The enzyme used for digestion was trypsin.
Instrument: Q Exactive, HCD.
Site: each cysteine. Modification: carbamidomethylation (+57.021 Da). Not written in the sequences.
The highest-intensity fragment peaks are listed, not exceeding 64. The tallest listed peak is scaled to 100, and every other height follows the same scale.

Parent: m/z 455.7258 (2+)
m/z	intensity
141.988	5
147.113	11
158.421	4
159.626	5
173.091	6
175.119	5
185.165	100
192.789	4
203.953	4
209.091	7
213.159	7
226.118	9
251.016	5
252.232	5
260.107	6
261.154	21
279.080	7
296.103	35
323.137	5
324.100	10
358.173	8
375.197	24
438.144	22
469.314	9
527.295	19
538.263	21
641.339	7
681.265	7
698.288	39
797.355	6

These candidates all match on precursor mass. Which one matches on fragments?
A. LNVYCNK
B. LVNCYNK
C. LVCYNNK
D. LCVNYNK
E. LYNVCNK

Answer: C, LVCYNNK.

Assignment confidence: very strong, 99%
Fragment assignments: y1 at 147.113; y2 at 261.154; y3 at 375.197; y4 at 538.263; y5 at 698.288; y6 at 797.355; b2 at 213.159; y3-NH3 at 358.173; y5-NH3 at 681.265; a2 at 185.165; internal VC at 260.107; internal CY-CO at 296.103; internal CY at 324.100; internal CYN at 438.144